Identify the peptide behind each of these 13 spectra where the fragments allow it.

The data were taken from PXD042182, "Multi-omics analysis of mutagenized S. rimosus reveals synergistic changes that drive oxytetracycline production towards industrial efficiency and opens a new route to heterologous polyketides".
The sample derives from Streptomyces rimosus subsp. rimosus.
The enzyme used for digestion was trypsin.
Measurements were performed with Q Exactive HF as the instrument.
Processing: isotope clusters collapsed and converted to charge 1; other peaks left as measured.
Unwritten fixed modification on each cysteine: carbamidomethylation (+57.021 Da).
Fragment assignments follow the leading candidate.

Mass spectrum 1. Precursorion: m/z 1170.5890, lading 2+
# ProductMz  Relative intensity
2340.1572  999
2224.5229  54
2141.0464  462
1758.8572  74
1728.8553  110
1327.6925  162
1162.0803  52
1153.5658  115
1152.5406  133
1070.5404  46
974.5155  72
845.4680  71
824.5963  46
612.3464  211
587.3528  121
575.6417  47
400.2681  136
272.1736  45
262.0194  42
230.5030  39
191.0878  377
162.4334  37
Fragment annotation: 272.17 y2 | 400.27 y3 | 612.35 y5 | 974.52 y8 | 1327.69 y12 | 1758.86 y17 | 2141.05 y21 | 1728.86 b18 | 1162.08 p-NH3^2
Assignment: AKPIGDGSTADAGPQPHQPDKPR
Estimated confidence: strong, 90%
Formula: C99H158N32O34
Measured neutral mass: 2339.163 Da

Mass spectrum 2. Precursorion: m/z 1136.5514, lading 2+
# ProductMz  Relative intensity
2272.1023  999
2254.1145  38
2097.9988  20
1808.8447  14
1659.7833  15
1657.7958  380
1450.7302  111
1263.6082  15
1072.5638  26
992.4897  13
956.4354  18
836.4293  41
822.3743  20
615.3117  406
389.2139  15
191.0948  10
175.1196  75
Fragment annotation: 175.12 y1 | 389.21 y3 | 615.31 y5 | 956.44 y8 | 1450.73 y13 | 822.37 b9 | 992.49 b11 | 1657.80 b17 | 2098.00 b21 | 1263.61 y11-NH3 | 2272.10 p
Assignment: AQAGPPQGDGIPARPEDPEVDR
Estimated confidence: strong, 90%
Formula: C95H150N30O35
Measured neutral mass: 2271.088 Da

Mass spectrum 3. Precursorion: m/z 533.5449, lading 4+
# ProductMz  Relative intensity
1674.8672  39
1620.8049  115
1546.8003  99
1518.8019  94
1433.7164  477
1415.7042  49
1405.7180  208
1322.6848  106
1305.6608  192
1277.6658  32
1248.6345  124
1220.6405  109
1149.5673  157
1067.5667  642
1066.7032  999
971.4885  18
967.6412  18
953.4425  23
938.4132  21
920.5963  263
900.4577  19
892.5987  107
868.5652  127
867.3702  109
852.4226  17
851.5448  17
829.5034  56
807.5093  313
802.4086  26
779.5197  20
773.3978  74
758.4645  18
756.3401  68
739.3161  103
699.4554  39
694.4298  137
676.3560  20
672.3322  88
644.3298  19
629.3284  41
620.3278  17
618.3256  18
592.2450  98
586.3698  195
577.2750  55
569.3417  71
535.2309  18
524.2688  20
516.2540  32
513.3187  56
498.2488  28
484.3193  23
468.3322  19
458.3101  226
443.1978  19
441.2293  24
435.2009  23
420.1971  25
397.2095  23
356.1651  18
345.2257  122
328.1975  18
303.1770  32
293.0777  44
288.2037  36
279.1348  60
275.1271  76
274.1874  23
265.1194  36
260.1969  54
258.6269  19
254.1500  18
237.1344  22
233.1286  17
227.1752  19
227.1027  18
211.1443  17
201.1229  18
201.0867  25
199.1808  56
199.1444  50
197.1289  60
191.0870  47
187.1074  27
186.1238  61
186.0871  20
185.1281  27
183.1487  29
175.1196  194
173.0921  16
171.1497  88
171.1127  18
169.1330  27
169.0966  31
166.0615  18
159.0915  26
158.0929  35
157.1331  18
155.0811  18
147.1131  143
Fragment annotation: 175.12 y1 | 274.19 y2 | 345.23 y3 | 458.31 y4 | 586.37 y5 | 1620.80 y16 | 227.18 b2 | 773.40 b16^2 | 158.09 y1-NH3 | 328.20 y3-NH3 | 569.34 y5-NH3 | 199.18 a2
Assignment: LLVGKPGLDGHSNGAEQIAVR
Estimated confidence: strong, 90%
Formula: C92H155N29O29
Measured neutral mass: 2130.150 Da

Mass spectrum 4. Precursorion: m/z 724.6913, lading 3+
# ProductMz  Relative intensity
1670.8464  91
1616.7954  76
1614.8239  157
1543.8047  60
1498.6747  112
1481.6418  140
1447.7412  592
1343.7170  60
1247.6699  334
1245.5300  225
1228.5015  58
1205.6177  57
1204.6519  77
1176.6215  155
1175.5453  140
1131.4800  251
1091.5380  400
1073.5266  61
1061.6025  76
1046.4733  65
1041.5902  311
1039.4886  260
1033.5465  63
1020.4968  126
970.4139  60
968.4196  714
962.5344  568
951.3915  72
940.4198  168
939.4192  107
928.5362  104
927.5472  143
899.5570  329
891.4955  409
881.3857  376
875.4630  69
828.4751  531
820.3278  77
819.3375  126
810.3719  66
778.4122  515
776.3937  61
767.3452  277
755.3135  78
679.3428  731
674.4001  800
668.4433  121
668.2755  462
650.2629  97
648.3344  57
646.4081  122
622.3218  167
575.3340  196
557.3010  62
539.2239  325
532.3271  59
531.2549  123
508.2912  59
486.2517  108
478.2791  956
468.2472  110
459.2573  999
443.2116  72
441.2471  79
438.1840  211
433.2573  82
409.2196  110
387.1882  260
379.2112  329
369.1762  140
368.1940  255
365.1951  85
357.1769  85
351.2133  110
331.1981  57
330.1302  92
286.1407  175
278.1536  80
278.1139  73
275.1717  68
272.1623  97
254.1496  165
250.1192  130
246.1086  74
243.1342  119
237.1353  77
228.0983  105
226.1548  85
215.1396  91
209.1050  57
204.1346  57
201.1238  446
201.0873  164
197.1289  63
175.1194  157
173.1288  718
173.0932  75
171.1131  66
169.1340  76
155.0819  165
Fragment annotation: 278.15 y2 | 438.18 y3 | 668.28 y5 | 767.35 y6 | 881.39 y7 | 968.42 y8 | 1131.48 y9 | 1245.53 y10 | 1498.67 y13 | 171.11 b2 | 379.21 b4 | 478.28 b5 | 575.33 b6 | 674.40 b7 | 828.48 b9 | 927.55 b10 | 1041.59 b11 | 1204.65 b12 | 650.26 y5-H2O | 951.39 y8-NH3 | 1228.50 y10-NH3 | 1481.64 y13-NH3 | 1616.80 b16-NH3 | 351.21 a4 | 646.41 a7 | 254.15 internal-VPG | 365.20 internal-GAHV | 368.19 internal-PGVN | 433.26 internal-HVPV | 531.25 internal-PGVNY
Assignment: LGAHVPVPGVNYSNVETCMK
Estimated confidence: very strong, 99%
Formula: C94H150N26O29S2
Measured neutral mass: 2171.052 Da

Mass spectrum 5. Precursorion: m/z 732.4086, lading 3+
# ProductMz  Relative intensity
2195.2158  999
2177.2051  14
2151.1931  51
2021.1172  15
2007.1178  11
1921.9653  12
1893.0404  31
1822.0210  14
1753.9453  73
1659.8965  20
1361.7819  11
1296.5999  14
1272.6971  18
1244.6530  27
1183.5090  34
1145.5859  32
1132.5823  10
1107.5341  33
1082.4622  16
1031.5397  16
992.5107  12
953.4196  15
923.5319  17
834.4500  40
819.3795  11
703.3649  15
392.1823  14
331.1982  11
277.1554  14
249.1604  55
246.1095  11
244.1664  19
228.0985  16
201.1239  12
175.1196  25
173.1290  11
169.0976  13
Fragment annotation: 175.12 y1 | 834.45 y7 | 1272.70 y11 | 1753.95 y15 | 923.53 b8 | 1361.78 b12 | 1822.02 b16 | 1893.04 b17 | 2021.12 b18 | 1132.58 b10-NH3 | 2195.22 p
Assignment: TALRPMPRPEVLPLSYAQR
Estimated confidence: strong, 90%
Formula: C98H163N29O26S
Measured neutral mass: 2194.204 Da

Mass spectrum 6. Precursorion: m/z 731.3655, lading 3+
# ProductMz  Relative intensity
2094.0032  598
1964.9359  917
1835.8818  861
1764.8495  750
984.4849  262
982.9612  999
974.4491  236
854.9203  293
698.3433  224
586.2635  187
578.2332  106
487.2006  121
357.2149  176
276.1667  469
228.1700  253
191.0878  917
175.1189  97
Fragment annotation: 175.12 y1 | 1764.85 y19 | 1835.88 y20 | 1964.94 y21 | 982.96 y21^2 | 698.34 y22^3 | 228.17 b2 | 357.21 b3 | 974.45 y21-NH3^2
Assignment: VKEAGGSETHGSGGAPTGSRPPR
Estimated confidence: weak, 60%
Other possibilities: another sequence or form (weak, 40%)
Measured neutral mass: 2191.075 Da

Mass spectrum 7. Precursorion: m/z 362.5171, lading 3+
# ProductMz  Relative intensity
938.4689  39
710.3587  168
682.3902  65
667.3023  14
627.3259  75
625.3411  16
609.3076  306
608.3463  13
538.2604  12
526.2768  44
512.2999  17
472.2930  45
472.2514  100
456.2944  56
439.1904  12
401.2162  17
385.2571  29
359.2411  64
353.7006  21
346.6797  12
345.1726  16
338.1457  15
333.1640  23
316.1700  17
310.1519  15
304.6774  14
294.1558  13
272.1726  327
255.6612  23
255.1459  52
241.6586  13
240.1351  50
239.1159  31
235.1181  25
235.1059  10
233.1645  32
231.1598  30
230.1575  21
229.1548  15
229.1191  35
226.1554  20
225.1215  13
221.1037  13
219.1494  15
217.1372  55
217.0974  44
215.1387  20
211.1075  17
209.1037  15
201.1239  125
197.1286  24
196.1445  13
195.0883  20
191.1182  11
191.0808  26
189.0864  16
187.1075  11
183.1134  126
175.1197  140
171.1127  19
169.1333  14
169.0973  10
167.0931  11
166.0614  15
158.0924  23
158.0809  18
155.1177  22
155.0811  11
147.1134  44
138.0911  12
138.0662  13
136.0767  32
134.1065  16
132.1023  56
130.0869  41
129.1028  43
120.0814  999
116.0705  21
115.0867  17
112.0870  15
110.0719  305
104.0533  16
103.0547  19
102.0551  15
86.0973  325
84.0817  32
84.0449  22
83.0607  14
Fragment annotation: 175.12 y1 | 272.17 y2 | 401.22 y3 | 472.25 y4 | 609.31 y5 | 710.36 y6 | 938.47 y8 | 158.09 y1-NH3 | 255.15 y2-NH3 | 346.68 y6-H2O^2 | 235.11 a2 | 197.13 internal-LT-H2O | 201.12 internal-DL-CO | 209.10 internal-HA | 215.14 internal-LT | 221.10 internal-TH-H2O | 229.12 internal-DL | 239.12 internal-TH | 310.15 internal-THA | 338.15 internal-HAE | 439.19 internal-THAE | 84.04 imm(E-H2O) | 86.10 imm(L/I) | 102.06 imm(E) | 110.07 imm(H) | 112.09 imm(R-NH3) | 120.08 imm(F)
Assignment: FDLTHAEPR
Estimated confidence: very strong, 99%
Formula: C48H72N14O15
Measured neutral mass: 1084.529 Da

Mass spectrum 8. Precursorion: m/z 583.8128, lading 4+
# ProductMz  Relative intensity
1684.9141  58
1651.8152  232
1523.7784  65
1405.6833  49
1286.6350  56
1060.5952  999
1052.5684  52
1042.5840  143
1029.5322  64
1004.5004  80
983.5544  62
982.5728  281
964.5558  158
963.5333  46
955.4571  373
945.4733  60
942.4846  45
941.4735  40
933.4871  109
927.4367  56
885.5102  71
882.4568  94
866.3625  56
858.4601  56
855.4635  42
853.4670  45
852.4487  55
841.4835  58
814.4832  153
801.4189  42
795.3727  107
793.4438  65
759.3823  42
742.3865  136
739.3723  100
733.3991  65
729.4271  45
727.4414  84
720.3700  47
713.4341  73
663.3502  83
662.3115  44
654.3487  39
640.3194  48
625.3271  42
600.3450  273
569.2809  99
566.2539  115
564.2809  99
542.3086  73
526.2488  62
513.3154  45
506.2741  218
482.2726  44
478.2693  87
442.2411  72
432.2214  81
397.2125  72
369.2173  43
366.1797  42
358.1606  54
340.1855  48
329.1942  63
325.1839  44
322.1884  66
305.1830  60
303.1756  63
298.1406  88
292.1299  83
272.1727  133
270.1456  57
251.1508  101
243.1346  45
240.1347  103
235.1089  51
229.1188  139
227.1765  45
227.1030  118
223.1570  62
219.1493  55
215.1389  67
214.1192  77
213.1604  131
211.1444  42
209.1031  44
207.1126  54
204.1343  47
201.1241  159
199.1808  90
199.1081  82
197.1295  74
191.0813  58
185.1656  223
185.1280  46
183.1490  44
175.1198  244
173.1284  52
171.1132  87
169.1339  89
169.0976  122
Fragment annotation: 204.13 y2 | 305.18 y3 | 442.24 y4 | 793.44 y7 | 397.21 y7^2 | 963.53 y9 | 482.27 y9^2 | 1060.60 y10 | 1684.91 y16 | 292.13 b3 | 945.47 b9 | 1042.58 y10-H2O
Assignment: SGFVEKPEAVEVPGLTHLHTGK
Estimated confidence: strong, 90%
Formula: C105H166N28O32
Measured neutral mass: 2331.222 Da

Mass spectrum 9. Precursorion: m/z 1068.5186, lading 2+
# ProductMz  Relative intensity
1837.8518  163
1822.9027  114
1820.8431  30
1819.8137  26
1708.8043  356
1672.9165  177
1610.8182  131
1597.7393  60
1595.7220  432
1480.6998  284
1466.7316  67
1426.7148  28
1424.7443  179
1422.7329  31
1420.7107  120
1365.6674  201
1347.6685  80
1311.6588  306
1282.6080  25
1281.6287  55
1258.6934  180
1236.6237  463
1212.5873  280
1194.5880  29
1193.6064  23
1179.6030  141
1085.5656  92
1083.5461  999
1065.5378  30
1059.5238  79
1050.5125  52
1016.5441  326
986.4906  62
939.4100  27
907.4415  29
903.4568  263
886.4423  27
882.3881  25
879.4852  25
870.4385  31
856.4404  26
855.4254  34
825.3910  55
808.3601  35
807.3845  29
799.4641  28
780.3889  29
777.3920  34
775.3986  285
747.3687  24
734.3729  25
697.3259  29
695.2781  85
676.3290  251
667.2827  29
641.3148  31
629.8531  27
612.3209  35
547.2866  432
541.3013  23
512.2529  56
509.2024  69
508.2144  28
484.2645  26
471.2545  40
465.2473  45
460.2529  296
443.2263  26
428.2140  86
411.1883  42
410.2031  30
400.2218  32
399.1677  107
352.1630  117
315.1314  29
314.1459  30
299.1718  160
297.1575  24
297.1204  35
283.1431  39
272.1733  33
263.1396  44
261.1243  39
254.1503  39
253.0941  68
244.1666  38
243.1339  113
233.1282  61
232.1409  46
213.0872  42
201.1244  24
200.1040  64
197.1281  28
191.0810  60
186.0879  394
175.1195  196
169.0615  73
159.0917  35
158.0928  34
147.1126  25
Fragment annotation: 175.12 y1 | 747.37 y6 | 986.49 y9 | 1083.55 y10 | 1212.59 y11 | 1311.66 y12 | 1424.74 y13 | 1610.82 y14 | 1822.90 y16 | 200.10 b2 | 314.15 b3 | 825.39 b7 | 158.09 y1-NH3 | 1065.54 y10-H2O | 1194.59 y11-H2O | 297.12 b3-NH3 | 508.21 b5-H2O | 509.20 b5-NH3 | 695.28 b6-NH3 | 807.38 b7-H2O | 808.36 b7-NH3 | 907.44 b8-NH3 | 1059.52 p-H2O^2 | 283.14 internal-ANP | 399.17 internal-PDW | 512.25 internal-PDWL | 159.09 imm(W)
Assignment: QANPDWLVEPPAATEVNER
Estimated confidence: very strong, 99%
Formula: C93H142N26O32
Measured neutral mass: 2135.023 Da
Looks chimeric with: GQLELDDEGYLQVESPSTR (2+, m/z 1068.51): 186.09 b2 | 299.17 b3 | 428.21 b4 | 460.25 y4 | 541.30 b5 | 547.29 y5 | 676.33 y6 | 775.40 y7 | 903.46 y8 | 1016.54 y9 | 1179.60 y10 | 1236.62 y11 | 1365.67 y12 | 1480.70 y13 | 1595.72 y14 | 1708.80 y15 | 1837.85 y16

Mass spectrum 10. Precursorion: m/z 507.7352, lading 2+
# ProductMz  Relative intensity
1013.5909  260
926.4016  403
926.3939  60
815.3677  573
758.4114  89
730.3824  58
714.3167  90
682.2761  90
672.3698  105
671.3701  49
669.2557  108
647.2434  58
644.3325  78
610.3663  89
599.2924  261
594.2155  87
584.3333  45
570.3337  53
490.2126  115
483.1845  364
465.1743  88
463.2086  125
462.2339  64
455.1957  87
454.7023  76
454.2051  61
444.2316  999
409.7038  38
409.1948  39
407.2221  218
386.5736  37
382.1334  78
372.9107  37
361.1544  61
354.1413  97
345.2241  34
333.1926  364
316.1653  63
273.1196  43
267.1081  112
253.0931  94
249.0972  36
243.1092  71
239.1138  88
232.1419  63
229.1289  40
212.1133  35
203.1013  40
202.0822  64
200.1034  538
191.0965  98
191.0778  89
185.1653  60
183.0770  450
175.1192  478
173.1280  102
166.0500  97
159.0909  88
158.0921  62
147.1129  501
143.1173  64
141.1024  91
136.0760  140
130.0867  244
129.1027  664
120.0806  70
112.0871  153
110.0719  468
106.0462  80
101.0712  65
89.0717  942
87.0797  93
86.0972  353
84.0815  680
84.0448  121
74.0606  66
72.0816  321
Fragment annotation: 147.11 y1 | 333.19 y2 | 462.23 y3 | 599.29 y4 | 714.32 y5 | 815.37 y6 | 200.10 b2 | 682.28 b6 | 129.10 y1-H2O | 130.09 y1-NH3 | 316.17 y2-NH3 | 926.40 y7-NH3 | 463.21 y7-H2O^2 | 183.08 b2-NH3 | 354.14 internal-TDH | 382.13 internal-DHE | 483.18 internal-TDHE | 74.06 imm(T) | 84.04 imm(E-H2O) | 84.08 imm(K-NH3) | 101.07 imm(Q) | 110.07 imm(H) | 159.09 imm(W)
Assignment: AQTDHEWK
Estimated confidence: very strong, 99%
Formula: C44H63N13O15
Measured neutral mass: 1013.456 Da

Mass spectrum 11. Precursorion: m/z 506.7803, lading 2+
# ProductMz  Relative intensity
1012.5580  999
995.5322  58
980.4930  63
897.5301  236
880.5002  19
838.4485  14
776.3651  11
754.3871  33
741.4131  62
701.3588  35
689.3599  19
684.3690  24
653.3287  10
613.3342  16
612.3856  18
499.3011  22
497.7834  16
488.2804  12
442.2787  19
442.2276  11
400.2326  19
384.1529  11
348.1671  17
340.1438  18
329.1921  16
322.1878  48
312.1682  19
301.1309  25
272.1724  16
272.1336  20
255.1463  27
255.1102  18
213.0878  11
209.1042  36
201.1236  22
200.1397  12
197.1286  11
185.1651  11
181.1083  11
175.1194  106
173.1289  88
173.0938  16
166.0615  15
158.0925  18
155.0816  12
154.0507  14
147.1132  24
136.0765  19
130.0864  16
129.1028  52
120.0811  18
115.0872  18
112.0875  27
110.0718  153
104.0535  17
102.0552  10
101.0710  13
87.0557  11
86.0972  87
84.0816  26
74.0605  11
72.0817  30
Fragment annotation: 175.12 y1 | 272.17 y2 | 329.19 y3 | 400.23 y4 | 499.30 y5 | 612.39 y6 | 897.53 y8 | 272.13 b2 | 613.33 b5 | 684.37 b6 | 838.45 b8 | 158.09 y1-NH3 | 255.15 y2-NH3 | 312.17 y3-NH3 | 880.50 y8-NH3 | 255.11 b2-NH3 | 384.15 b3-NH3 | 497.78 p-H2O^2 | 1012.56 p | 72.08 imm(V) | 86.10 imm(L/I) | 102.06 imm(E) | 112.09 imm(R-NH3)
Assignment: DRELVAGPR
Estimated confidence: very strong, 99%
Formula: C42H73N15O14
Measured neutral mass: 1011.546 Da

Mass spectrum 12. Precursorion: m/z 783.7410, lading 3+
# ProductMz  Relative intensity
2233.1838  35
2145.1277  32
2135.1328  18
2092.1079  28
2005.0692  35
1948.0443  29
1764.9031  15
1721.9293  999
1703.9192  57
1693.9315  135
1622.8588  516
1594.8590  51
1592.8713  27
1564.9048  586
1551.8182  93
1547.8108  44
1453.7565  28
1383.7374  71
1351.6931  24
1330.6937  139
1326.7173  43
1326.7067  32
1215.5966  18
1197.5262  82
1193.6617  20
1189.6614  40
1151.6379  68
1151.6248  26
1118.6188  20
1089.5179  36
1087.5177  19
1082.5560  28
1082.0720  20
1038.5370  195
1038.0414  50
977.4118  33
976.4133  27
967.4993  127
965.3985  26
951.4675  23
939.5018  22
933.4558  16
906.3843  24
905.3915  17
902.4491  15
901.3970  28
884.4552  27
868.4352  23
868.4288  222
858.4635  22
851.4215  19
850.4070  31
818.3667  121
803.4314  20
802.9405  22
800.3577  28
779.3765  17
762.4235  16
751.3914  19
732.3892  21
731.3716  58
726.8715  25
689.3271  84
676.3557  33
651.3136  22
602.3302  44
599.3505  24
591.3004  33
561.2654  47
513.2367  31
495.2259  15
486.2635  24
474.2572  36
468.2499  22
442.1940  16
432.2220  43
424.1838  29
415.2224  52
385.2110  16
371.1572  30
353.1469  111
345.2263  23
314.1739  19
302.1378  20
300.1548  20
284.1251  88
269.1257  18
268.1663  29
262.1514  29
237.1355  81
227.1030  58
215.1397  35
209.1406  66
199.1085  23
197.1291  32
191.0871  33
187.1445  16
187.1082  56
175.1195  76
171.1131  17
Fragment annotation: 187.11 y2 | 591.30 b5 | 858.46 b8 | 1118.62 b10 | 1189.66 b11 | 1326.71 b12 | 1383.74 b13 | 1551.82 b15 | 1622.86 b16 | 1721.93 b17 | 1948.04 b19 | 2005.07 b20 | 2092.11 b21 | 1082.07 b22^2 | 513.24 y6-H2O | 851.42 y10-H2O | 939.50 y20-H2O^2 | 269.13 b2-NH3 | 732.39 b14-NH3^2 | 802.94 b16-H2O^2 | 803.43 b16-NH3^2 | 1703.92 b17-H2O | 1038.04 b21-NH3^2 | 2145.13 b22-H2O | 1693.93 a17 | 268.17 internal-PAV | 284.13 internal-PEG | 371.16 internal-PEGS | 442.19 internal-PEGSA
Assignment: ERPAHPAVLFAHGPAAVPEGSAAP
Estimated confidence: very strong, 99%
Formula: C106H161N31O30
Measured neutral mass: 2348.201 Da

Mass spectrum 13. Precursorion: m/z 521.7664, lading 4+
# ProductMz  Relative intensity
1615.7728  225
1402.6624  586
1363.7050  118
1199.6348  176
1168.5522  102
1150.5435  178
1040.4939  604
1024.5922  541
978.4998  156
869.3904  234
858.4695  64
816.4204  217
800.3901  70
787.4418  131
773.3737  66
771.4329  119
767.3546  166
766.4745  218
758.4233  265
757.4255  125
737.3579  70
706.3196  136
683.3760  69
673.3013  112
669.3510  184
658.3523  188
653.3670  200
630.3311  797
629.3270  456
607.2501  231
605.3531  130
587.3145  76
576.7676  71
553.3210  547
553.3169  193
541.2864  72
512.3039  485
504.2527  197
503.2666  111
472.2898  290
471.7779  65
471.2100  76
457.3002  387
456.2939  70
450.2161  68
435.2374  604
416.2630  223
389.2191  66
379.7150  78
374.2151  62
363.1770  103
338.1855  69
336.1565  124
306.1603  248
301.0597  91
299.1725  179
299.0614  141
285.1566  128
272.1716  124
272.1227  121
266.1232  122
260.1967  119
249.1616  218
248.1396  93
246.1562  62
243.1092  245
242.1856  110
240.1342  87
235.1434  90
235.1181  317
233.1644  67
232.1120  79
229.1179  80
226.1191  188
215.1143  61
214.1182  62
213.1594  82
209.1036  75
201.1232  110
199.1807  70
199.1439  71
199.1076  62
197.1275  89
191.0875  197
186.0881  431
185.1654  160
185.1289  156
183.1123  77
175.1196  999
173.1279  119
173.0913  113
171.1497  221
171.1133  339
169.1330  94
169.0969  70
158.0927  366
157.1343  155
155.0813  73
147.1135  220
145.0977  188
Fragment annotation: 175.12 y1 | 338.19 y2 | 435.24 y3 | 1040.49 y8 | 1168.55 y9 | 1402.66 y11 | 737.36 y12^2 | 1615.77 y14 | 171.11 b2 | 285.16 b3 | 158.09 y1-NH3 | 1150.54 y9-H2O | 214.12 internal-AAA | 240.13 internal-AAP | 299.17 internal-NAL | 363.18 internal-PHQ
Assignment: AVNALAAAPHQPQQHDPYR
Estimated confidence: very strong, 99%
Formula: C91H138N30O27
Measured neutral mass: 2083.036 Da